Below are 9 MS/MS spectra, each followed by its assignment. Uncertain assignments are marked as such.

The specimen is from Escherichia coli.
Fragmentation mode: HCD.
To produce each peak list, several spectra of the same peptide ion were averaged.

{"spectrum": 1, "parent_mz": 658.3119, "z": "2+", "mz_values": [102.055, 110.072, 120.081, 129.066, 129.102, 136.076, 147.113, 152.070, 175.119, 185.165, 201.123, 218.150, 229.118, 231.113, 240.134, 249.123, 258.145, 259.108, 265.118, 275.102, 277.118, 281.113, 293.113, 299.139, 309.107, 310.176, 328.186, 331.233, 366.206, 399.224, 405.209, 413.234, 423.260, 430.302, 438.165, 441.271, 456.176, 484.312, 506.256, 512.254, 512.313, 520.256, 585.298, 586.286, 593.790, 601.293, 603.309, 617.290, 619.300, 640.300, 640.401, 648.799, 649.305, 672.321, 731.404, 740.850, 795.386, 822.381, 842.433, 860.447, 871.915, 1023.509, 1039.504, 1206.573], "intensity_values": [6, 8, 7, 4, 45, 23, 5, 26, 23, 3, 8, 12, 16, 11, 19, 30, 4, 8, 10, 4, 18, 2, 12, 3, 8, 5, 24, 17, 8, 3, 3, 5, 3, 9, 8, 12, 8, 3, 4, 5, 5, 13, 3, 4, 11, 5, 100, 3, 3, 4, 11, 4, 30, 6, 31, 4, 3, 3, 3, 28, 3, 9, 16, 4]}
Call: EFY(+15.99)EKPTTER (prob. 99%)
Cleavages seen: 8 of 9
Order not shown by the fragments: T8-E9
Interpreted peaks: 102.055 a1, 120.081 immonium F, 136.076 immonium Y, 175.119 y1, 240.134 internal EK-H2O, 249.123 a2, 258.145 internal EK, 259.108 b2-H2O, 277.118 b2, 281.113 internal Y(+15.99)E-CO, 309.107 internal Y(+15.99)E, 366.206 y6²⁺, 405.209 y3, 438.165 b3-H2O, 456.176 b3, 506.256 y4, 520.256 y8²⁺, 585.298 y5-H2O, 586.286 y5-NH3, 593.790 y9²⁺, 603.309 y5, 649.305 prec-H2O²⁺, 731.404 y6, 842.433 y7-H2O, 860.447 y7, 1039.504 y8

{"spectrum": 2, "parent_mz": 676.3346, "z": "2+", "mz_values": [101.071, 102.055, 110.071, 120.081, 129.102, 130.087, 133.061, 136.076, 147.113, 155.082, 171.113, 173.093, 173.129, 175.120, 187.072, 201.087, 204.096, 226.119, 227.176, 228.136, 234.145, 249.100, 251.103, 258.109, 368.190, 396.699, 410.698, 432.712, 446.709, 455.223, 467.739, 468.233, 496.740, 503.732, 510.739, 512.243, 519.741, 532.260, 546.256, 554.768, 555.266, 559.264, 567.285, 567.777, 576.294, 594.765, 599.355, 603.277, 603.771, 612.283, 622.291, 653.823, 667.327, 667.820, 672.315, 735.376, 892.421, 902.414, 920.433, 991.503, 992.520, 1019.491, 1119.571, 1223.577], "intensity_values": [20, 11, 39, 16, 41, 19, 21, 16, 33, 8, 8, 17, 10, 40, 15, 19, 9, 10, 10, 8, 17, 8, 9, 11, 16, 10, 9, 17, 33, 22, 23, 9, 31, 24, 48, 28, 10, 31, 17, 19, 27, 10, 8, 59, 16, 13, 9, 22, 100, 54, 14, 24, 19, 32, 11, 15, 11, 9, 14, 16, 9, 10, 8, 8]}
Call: AEAQVIIEQANK plus a potassium ion in place of a proton (+37.956 Da), site not determined (prob. 70%); KFSGYFHFYR (prob. 5%); something unlisted (prob. 25%)
More than one sequence is compatible with the scan.
Interpreted peaks under the best match: 101.071 immonium Q, 102.055 immonium E, 129.102 y1-H2O, 130.087 y1-NH3, 147.113 y1, 173.093 a2, 201.087 b2, 467.739 y8-H2O²⁺, 468.233 y8-NH3²⁺, 532.260 y9-NH3²⁺, 567.285 y10-H2O²⁺, 567.777 y10-NH3²⁺, 576.294 y10²⁺, 667.327 prec-H2O²⁺, 667.820 prec-NH3²⁺, 892.421 b8

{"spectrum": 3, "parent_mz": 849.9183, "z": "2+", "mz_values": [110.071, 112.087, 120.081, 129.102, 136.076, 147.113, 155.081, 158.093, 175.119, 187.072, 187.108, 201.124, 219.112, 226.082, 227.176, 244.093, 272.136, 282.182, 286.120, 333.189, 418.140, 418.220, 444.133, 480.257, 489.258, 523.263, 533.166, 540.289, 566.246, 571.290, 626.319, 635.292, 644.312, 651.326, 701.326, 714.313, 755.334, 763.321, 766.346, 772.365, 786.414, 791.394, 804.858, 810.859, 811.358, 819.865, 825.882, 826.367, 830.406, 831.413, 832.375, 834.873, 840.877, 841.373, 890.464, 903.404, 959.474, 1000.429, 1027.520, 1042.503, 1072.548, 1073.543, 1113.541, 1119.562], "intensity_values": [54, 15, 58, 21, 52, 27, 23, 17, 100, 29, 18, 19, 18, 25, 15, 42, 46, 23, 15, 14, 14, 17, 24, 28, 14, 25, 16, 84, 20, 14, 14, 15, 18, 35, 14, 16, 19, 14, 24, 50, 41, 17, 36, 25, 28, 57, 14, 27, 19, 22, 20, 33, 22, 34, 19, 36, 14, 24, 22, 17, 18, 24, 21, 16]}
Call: GEVTGDIHVEITDASR (prob. 90%)
Cleavages seen: 7 of 15
Order not shown by the fragments: G1-E2, V3-I7, E10-T12, A14-S15
Interpreted peaks: 110.071 immonium H, 112.087 immonium R-NH3, 158.093 y1-NH3, 175.119 y1, 187.072 b2, 333.189 y3, 626.319 b12²⁺, 791.394 y7, 890.464 y8, 1027.520 y9

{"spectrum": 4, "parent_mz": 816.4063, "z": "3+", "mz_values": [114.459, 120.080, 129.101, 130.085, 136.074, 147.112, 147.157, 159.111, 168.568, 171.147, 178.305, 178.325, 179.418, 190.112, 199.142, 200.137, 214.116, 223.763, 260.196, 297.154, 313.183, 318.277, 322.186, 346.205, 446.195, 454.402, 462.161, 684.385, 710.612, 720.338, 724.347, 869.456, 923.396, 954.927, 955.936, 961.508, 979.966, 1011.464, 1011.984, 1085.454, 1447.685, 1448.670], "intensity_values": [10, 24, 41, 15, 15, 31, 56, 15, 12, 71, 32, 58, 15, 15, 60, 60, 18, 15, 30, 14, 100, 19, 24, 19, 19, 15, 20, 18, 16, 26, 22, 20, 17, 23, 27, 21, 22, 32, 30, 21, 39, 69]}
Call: VVNIINAM(+15.99)EPEMEKLSDEELK (prob. 90%)
Cleavages seen: 9 of 20
Order not shown by the fragments: N6-E9, P10-E13, K14-L15, S16-E19
Interpreted peaks: 129.101 y1-H2O, 130.085 y1-NH3, 147.112 y1, 171.147 a2, 199.142 b2, 260.196 y2, 313.183 b3, 462.161 internal NAM(+15.99)E, 720.338 y6, 724.347 y12²⁺, 954.927 y16²⁺, 961.508 y8, 1011.464 y17²⁺, 1447.685 y12

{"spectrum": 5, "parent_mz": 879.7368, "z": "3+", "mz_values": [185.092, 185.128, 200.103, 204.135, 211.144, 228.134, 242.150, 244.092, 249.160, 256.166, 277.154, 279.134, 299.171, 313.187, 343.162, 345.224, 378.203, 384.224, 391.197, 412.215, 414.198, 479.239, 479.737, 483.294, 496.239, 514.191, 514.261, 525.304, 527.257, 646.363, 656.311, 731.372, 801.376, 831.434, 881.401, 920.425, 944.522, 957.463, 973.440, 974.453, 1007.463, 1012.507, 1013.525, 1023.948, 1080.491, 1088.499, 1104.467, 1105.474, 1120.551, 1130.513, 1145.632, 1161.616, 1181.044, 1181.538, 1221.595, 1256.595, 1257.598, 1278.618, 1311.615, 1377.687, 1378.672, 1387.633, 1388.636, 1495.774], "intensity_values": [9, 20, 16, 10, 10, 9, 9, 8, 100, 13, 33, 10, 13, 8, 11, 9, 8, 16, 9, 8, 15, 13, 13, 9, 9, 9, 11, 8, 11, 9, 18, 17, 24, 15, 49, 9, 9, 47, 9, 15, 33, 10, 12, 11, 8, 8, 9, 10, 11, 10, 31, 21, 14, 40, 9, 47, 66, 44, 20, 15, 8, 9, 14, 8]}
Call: YITTLNEN(+0.98)YHMPAMPEGAEEGIR (prob. 50%); YITTLN(+0.98)ENYHMPAMPEGAEEGIR (prob. 40%)
These differ only in where the modification sits.
Interpreted peaks under the best match: 249.160 a2, 277.154 b2, 345.224 y3, 378.203 b3, 731.372 y7, 957.463 y9, 1088.499 y10, 1130.513 y20²⁺, 1256.595 y12, 1257.598 y12 M+1, 1387.633 y13, 1388.636 y13 M+1

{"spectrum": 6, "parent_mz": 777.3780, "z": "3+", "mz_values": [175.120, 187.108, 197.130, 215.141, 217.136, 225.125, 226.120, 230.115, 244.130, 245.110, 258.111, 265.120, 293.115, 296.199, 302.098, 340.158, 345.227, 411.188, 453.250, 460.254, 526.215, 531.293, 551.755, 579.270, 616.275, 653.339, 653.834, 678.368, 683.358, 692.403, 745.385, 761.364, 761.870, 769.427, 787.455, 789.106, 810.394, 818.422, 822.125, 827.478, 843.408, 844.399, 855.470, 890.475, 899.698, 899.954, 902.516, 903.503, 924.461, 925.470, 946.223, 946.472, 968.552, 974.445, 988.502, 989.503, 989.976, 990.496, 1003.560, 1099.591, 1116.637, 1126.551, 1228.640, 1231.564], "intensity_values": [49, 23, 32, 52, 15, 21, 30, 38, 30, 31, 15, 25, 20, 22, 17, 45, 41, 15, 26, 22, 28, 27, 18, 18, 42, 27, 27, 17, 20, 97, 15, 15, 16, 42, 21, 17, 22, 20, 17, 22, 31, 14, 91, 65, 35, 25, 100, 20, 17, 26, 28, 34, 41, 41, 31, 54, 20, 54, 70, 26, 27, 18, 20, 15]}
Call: YEGPKGGPGMQEMLYPTSFLK (prob. 90%)
Cleavages seen: 8 of 20
Order not shown by the fragments: Y1-E2, G3-G9, P16-K21
Interpreted peaks: 265.120 a2, 293.115 b2, 551.755 b11²⁺, 616.275 b12²⁺, 692.403 y6, 843.408 b9, 844.399 b9 M+1, 855.470 y7, 968.552 y8, 974.445 b10, 1099.591 y9, 1228.640 y10, 1231.564 b12

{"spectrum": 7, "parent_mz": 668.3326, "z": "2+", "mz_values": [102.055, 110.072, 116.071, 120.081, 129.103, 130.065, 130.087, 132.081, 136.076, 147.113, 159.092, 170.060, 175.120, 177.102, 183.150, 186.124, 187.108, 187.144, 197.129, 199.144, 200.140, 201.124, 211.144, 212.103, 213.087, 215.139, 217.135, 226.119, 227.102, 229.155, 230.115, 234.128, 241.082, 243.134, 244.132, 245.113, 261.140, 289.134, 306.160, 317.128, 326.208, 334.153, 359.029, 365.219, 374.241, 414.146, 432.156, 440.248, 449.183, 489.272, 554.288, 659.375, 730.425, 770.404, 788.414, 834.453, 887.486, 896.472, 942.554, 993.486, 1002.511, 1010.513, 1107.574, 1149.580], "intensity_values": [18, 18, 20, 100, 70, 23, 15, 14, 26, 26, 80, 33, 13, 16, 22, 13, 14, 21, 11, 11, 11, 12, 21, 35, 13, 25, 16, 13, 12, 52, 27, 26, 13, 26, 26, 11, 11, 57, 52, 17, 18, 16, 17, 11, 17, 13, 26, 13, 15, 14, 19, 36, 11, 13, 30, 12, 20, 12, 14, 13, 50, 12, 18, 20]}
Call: WFDVEGLDNLK (prob. 99%)
Cleavages seen: 8 of 10
Order not shown by the fragments: G6-L7, N9-L10
Interpreted peaks: 102.055 immonium E, 120.081 immonium F, 129.103 y1-H2O, 130.087 y1-NH3, 147.113 y1, 159.092 immonium W, 306.160 a2, 334.153 b2, 374.241 y3, 449.183 b3, 489.272 y4, 659.375 y6, 770.404 y7-H2O, 788.414 y7, 887.486 y8, 1002.511 y9, 1149.580 y10

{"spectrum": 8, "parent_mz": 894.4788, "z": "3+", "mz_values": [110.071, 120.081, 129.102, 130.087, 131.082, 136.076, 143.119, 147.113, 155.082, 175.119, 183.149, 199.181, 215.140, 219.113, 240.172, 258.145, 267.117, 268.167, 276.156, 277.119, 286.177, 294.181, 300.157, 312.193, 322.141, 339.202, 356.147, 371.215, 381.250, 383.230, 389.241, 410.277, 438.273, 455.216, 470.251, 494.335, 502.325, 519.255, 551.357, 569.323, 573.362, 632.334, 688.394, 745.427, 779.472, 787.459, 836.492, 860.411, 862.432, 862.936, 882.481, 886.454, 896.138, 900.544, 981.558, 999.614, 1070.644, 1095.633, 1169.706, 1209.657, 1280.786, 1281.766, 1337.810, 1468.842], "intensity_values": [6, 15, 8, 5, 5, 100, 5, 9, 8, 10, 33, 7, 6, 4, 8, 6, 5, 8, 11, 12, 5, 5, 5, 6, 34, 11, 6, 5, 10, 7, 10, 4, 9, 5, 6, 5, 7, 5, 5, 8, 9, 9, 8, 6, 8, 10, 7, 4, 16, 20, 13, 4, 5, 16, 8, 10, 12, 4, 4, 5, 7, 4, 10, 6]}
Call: EGIAIPHGTSAYM(+15.99)GPIAVLVDAIIEK (prob. 98%)
Cleavages seen: 13 of 25
Order not shown by the fragments: E1-I3, A4-M13, P15-I16
Interpreted peaks: 110.071 immonium H, 129.102 y1-H2O, 130.087 y1-NH3, 136.076 immonium Y, 147.113 y1, 258.145 y2-H2O, 268.167 internal GPI, 276.156 y2, 300.157 b3, 322.141 internal SAY, 339.202 internal GPIA, 381.250 internal PIAV, 389.241 y3, 494.335 internal PIAVL, 502.325 y4, 573.362 y5, 688.394 y6, 787.459 y7, 900.544 y8, 999.614 y9, 1070.644 y10, 1280.786 y12, 1337.810 y13

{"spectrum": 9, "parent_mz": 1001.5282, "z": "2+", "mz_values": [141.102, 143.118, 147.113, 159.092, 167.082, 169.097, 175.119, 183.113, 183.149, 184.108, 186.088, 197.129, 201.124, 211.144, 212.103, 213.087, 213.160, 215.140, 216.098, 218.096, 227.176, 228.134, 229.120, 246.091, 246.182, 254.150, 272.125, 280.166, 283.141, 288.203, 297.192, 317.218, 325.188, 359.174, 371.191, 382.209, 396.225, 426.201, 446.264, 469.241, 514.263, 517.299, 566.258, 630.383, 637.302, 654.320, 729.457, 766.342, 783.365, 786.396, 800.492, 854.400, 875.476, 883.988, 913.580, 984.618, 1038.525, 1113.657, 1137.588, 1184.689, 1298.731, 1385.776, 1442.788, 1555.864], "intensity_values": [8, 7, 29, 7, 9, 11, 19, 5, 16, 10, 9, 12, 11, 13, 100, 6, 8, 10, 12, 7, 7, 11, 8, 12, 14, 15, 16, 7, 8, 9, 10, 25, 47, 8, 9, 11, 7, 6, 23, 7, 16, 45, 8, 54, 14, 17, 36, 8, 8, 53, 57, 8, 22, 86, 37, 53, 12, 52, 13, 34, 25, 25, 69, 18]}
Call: YAPN(+0.98)LGSNAEALAVIAEAVK (prob. 99%)
Cleavages seen: 16 of 19
Order not shown by the fragments: Y1-N4
Interpreted peaks: 141.102 internal AP-CO, 147.113 y1, 169.097 internal AP, 186.088 internal NA, 201.124 internal N(+0.98)L-CO, 213.087 internal PN(+0.98), 213.160 internal VI, 229.120 internal N(+0.98)L, 246.182 y2, 272.125 internal AEA, 317.218 y3, 371.191 internal AEAV, 446.264 y4, 517.299 y5, 630.383 y6, 729.457 y7, 800.492 y8, 875.476 y18-H2O²⁺, 913.580 y9, 984.618 y10, 1113.657 y11, 1184.689 y12, 1298.731 y13, 1385.776 y14, 1442.788 y15, 1555.864 y16